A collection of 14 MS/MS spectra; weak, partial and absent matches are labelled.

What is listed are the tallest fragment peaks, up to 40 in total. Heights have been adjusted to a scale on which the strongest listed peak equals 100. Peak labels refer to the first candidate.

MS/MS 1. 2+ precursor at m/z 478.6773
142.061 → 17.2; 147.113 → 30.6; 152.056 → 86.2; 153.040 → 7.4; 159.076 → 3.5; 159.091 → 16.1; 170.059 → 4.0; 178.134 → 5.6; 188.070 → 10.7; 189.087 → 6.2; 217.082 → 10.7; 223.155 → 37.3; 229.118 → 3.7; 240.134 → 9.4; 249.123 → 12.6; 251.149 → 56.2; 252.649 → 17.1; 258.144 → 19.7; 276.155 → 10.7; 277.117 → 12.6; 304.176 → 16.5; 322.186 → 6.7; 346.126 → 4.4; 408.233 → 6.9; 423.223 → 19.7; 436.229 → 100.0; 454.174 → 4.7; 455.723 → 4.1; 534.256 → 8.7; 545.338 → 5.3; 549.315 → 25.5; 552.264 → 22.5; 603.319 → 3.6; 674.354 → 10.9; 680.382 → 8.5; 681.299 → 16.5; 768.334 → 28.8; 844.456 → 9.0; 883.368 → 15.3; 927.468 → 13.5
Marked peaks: nothing assigned
Top hit: no confident match

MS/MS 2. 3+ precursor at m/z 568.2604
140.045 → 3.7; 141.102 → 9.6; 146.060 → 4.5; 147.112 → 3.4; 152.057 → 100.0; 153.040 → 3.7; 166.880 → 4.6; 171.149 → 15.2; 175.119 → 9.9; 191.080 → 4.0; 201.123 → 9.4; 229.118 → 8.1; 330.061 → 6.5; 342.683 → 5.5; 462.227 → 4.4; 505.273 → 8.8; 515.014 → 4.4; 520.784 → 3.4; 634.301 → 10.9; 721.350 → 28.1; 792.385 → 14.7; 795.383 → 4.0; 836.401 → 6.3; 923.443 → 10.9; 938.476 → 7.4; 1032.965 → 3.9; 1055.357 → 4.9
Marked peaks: nothing assigned
Top hit: not identified

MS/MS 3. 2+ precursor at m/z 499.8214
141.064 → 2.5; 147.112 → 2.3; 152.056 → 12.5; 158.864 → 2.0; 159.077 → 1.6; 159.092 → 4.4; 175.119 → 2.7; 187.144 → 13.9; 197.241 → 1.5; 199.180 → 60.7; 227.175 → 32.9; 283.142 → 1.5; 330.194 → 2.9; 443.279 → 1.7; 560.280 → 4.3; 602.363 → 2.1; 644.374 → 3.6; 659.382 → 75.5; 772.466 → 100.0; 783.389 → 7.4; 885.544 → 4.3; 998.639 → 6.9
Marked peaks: 772.466 = y7, 659.382 = y6, 199.180 = a2, 227.175 = b2, 998.639 = parent, 885.544 = y8, 330.194 = y6^2, 147.112 = y1, 602.363 = y5, 443.279 = y8^2
Top hit: LLIGALRDK
Confidence: very likely, 90%
Other possibilities: none found

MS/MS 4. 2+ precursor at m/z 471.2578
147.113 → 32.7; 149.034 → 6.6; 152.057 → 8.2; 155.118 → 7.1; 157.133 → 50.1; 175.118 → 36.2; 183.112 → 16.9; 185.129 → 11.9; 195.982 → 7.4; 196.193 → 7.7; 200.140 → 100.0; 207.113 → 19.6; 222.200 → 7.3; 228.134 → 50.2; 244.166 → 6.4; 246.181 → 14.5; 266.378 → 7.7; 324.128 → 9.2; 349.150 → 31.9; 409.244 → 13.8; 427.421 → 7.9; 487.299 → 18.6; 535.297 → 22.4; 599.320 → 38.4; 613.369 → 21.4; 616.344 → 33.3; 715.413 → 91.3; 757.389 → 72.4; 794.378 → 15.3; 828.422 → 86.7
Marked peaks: 828.422 = y7, 757.389 = y6, 157.133 = a2, 147.113 = y1, 349.150 = int(SNF), 246.181 = y2, 409.244 = y3, 185.129 = b2, 244.166 = a3
Top hit: IASNFYVK
Confidence: very likely, 85%
Other possibilities: none found

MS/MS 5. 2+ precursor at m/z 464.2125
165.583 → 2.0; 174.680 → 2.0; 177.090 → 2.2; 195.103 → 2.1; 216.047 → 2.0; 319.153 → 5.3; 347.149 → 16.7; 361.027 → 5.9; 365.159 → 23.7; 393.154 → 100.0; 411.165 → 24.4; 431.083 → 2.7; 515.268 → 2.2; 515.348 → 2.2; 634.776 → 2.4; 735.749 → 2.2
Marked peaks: nothing assigned
Top hit: not identified

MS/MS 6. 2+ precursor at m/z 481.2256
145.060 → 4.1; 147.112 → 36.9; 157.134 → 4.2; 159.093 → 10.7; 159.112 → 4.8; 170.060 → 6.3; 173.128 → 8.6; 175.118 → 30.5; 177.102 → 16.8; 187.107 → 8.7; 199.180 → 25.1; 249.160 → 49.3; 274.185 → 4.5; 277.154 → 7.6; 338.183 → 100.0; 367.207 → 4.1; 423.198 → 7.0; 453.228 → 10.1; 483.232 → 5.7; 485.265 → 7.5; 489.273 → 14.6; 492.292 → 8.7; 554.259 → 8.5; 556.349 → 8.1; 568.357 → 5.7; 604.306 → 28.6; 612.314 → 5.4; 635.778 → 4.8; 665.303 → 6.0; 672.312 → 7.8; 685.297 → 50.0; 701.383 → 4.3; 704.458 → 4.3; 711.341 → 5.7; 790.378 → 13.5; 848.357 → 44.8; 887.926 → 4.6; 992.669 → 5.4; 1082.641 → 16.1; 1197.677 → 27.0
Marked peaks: 338.183 = y2, 685.297 = y5, 249.160 = a2, 848.357 = y6, 175.118 = y1, 554.259 = y4, 277.154 = b2
Top hit: IYMTDYR
Confidence: very likely, 85%
Other possibilities: none found

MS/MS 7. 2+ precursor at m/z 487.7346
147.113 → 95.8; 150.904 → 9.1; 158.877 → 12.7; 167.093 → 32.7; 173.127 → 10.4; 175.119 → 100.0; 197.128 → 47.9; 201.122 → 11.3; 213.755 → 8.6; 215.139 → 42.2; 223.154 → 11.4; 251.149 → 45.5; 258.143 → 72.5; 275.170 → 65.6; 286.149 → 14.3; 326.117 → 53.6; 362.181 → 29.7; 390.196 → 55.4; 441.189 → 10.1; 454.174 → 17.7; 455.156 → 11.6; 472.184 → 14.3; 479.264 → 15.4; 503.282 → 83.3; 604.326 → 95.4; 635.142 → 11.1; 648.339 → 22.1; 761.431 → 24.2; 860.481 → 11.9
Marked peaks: nothing assigned
Top hit: none found

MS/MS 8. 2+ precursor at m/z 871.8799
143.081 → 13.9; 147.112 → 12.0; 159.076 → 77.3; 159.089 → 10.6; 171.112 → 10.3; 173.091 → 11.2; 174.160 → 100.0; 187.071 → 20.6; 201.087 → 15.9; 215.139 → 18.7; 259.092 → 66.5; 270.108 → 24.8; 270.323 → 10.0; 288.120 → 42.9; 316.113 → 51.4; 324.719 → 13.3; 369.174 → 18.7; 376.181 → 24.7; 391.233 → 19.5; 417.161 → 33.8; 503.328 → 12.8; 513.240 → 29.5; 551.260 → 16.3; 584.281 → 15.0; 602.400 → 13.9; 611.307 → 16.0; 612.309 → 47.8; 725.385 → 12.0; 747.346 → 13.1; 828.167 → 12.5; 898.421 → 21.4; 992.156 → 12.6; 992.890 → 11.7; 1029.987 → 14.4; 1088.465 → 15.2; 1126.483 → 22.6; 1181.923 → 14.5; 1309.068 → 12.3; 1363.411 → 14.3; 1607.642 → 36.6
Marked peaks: nothing assigned
Top hit: not identified

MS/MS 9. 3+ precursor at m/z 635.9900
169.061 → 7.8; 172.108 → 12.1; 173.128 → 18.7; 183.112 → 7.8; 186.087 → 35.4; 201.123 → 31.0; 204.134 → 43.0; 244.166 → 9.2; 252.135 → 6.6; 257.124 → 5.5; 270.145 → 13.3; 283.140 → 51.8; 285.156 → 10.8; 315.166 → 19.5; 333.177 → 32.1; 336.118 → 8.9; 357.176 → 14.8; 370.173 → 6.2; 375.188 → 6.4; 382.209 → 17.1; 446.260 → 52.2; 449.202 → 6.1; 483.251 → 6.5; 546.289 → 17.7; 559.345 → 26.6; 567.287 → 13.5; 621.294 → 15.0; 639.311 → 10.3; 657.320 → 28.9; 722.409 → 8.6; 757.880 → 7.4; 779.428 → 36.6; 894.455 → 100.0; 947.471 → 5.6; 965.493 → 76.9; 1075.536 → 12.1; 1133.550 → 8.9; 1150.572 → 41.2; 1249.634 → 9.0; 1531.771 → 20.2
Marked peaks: nothing assigned
Top hit: none found

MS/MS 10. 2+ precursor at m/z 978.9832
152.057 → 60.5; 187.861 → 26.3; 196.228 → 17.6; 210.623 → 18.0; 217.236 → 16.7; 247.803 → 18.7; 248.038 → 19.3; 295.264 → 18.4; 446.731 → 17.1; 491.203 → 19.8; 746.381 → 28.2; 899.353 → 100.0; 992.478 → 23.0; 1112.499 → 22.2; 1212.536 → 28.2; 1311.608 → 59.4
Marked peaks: 1311.608 = y12, 1212.536 = y11, 491.203 = y4
Top hit: GFTNLIVTTGSDFLDNDK
Confidence: toss-up, 60%
Other possibilities: none found

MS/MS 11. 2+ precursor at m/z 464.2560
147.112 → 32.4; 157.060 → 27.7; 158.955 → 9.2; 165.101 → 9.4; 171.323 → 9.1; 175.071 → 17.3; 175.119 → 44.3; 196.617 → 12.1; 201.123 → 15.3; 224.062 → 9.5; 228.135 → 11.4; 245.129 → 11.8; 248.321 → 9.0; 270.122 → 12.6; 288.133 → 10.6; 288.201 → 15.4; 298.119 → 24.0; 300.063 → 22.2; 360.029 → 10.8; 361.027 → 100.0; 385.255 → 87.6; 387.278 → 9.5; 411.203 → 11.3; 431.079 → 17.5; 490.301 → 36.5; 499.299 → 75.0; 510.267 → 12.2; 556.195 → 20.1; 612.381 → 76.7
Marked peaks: 385.255 = y3, 612.381 = y5, 499.299 = y4, 175.119 = y1, 298.119 = b2-H2O, 288.201 = y2, 228.135 = int(LN), 411.203 = b3-H2O, 288.133 = a2
Top hit: EWLNPIR
Confidence: very likely, 95%
Other possibilities: none found

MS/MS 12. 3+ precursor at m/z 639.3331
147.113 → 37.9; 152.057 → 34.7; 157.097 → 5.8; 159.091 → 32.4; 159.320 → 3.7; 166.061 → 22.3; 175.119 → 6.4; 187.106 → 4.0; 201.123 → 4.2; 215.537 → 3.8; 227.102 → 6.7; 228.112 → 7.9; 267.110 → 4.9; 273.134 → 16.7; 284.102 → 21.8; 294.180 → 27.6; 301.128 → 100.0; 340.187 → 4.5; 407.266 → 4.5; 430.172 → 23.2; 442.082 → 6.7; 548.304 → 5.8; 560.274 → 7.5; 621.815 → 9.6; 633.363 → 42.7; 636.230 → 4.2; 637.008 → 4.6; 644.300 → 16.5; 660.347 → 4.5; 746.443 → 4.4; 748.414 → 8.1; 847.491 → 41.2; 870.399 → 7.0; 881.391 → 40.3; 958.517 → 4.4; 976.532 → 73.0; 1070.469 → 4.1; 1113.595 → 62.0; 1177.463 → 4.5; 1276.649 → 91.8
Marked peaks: nothing assigned
Top hit: not identified

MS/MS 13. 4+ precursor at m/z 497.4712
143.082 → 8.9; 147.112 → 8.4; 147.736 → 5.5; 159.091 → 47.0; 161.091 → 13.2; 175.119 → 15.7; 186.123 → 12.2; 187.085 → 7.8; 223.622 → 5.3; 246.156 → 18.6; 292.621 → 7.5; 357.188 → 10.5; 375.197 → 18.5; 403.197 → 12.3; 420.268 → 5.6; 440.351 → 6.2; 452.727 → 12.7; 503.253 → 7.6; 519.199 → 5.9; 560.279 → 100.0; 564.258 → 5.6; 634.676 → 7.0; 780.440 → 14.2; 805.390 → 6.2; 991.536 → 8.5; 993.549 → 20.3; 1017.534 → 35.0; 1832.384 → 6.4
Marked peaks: nothing assigned
Top hit: not identified

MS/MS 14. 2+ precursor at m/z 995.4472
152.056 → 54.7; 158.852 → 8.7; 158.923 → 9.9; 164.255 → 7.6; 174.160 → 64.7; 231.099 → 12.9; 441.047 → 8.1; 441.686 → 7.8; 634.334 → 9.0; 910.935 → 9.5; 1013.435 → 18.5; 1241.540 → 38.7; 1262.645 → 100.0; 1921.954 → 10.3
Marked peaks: 1241.540 = y10, 1013.435 = y8, 231.099 = b2
Top hit: TEYQNIDLDC[+57.0215]AYITDR
Confidence: toss-up, 60%
Other possibilities: none found

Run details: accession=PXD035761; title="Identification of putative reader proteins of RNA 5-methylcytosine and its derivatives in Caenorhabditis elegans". The biological material was derived from Caenorhabditis elegans. Protease used: trypsin. The mass spectrometer was Q Exactive. These are deconvoluted peaks, so an ion of higher charge, the precursor included, can appear at its 1+ m/z.